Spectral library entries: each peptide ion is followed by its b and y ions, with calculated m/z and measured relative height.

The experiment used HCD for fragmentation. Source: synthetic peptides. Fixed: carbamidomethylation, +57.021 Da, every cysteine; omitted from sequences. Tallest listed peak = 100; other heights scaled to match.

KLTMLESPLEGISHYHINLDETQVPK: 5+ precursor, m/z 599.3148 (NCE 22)
147.113|2 y(1)+
242.186|2 b(2)+
244.166|11 y(2)+
294.183|4 b(5)++
343.234|7 y(3)+
358.704|12 b(6)++
402.220|13 b(7)++
465.251|2 y(8)++
471.293|3 y(4)+
474.274|39 b(4)+
522.272|2 y(9)++
567.296|5 b(15)+++
571.810|3 b(10)++
572.340|5 y(5)+
587.359|35 b(5)+
600.321|100 b(11)++
617.651|6 y(16)+++
660.666|9 y(17)+++
698.360|14 y(18)+++
700.379|2 b(13)++
701.383|5 y(6)+
716.401|38 b(6)+
728.875|4 y(12)++
730.711|97 y(19)+++
759.722|71 y(20)+++
768.908|3 b(14)++
797.405|13 y(13)++
802.736|21 y(21)+++
803.433|28 b(7)+
816.410|3 y(7)+
840.431|3 y(22)+++
841.425|4 b(22)+++
925.973|4 y(16)++
990.495|4 y(17)++
1043.537|2 y(9)+

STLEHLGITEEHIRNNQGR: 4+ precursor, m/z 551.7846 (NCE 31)
175.119|60 y(1)+
189.087|16 b(2)+
360.199|9 y(3)+
429.239|13 y(7)++
451.892|22 y(11)+++
546.289|35 y(14)+++
562.289|25 y(9)++
568.273|9 b(5)+
591.975|71 y(15)+++
626.811|26 y(10)++
634.989|26 y(16)+++
672.684|81 y(17)+++
677.335|84 y(11)++
677.340|84 b(18)+++
681.357|13 b(6)+
706.366|34 y(18)+++
733.877|27 y(12)++
738.378|21 b(7)+
744.386|9 y(6)+
762.387|100 y(13)++
818.929|34 y(14)++
887.459|12 y(15)++

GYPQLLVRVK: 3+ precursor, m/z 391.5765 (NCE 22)
147.113|1 y(1)+
221.092|7 b(2)+
246.181|1 y(2)+
307.721|1 y(5)++
364.263|1 y(6)++
402.282|1 y(3)+
428.292|3 y(7)++
476.819|100 y(8)++
501.351|2 y(4)+
559.287|1 b(5)+
614.435|3 y(5)+
727.519|7 y(6)+
855.577|1 y(7)+

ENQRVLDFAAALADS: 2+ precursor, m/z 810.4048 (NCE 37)
106.050|6 y(1)+
221.077|24 y(2)+
244.093|2 b(2)+
292.114|7 y(3)+
372.151|2 b(3)+
428.220|19 b(7)++
501.754|52 b(8)++
528.253|22 b(4)+
537.272|57 b(9)++
572.791|18 b(10)++
608.309|1 b(11)++
627.321|7 b(5)+
740.405|16 b(6)+
855.432|100 b(7)+
1002.500|31 b(8)+
1073.537|39 b(9)+
1144.575|37 b(10)+
1215.612|59 b(11)+
1328.696|6 b(12)+
1399.733|1 b(13)+

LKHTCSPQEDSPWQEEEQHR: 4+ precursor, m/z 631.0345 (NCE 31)
175.119|28 y(1)+
242.186|12 b(2)+
285.143|4 y(4)++
312.178|20 y(2)+
349.664|8 y(5)++
364.181|8 b(6)++
379.245|7 b(3)+
412.708|13 b(7)++
413.523|7 y(9)+++
414.186|12 y(6)++
440.236|27 y(3)+
476.737|29 b(8)++
478.215|10 y(7)++
480.293|4 b(4)+
522.905|3 b(13)+++
541.258|19 b(9)++
569.279|36 y(4)+
571.255|17 y(8)++
598.772|20 b(10)++
598.927|28 y(14)+++
619.781|83 y(9)++
640.324|9 b(5)+
642.288|57 b(11)++
663.297|43 y(10)++
690.814|25 b(12)++
698.322|57 y(5)+
720.811|24 y(11)++
727.356|34 b(6)+
783.854|22 b(13)++
785.332|36 y(12)++
827.364|100 y(6)+
847.883|8 b(14)++
849.361|9 y(13)++
897.888|21 y(14)++
912.404|3 b(15)++
941.404|4 y(15)++
952.467|8 b(8)+
955.423|57 y(7)+
1141.502|14 y(8)+
1196.536|4 b(10)+
1238.555|7 y(9)+

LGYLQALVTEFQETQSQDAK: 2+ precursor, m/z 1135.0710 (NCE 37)
147.113|14 y(1)+
171.113|6 b(2)+
218.150|30 y(2)+
333.177|21 y(3)+
334.176|100 b(3)+
447.260|12 b(4)+
461.235|13 y(4)+
548.267|63 y(5)+
575.319|7 b(5)+
646.356|25 b(6)+
676.326|27 y(6)+
777.374|56 y(7)+
906.416|16 y(8)+
1034.475|10 y(9)+
1181.543|20 y(10)+
1411.634|26 y(12)+
1510.702|10 y(13)+

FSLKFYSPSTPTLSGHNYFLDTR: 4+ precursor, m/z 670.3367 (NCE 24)
175.119|3 y(1)+
235.108|8 b(2)+
276.167|37 y(2)+
391.194|3 y(3)+
437.229|5 b(7)++
485.755|3 b(8)++
504.278|4 y(4)+
507.588|59 y(13)+++
529.271|5 b(9)++
541.271|7 y(14)+++
561.770|6 y(9)++
602.632|23 y(16)+++
605.286|8 y(10)++
622.312|2 b(17)+++
631.643|3 y(17)+++
651.346|11 y(5)+
661.828|76 y(11)++
712.352|14 y(12)++
760.878|100 y(13)++
786.419|8 b(6)+
807.414|4 b(15)++
811.402|15 y(14)++
814.409|6 y(6)+
815.413|8 y(21)+++
844.424|4 y(22)+++
854.918|12 y(15)++
873.451|28 b(7)+
903.444|12 y(16)++
928.452|7 y(7)+
1057.535|5 b(9)+
1122.533|3 y(9)+
1158.583|11 b(10)+

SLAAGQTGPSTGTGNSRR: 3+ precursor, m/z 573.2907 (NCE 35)
175.119|7 y(1)+
201.123|38 b(2)+
272.160|20 b(3)+
468.236|4 y(9)++
516.763|10 y(10)++
545.273|28 y(11)++
595.797|42 y(12)++
659.827|13 y(13)++
688.337|72 y(14)++
723.856|65 y(15)++
759.374|100 y(16)++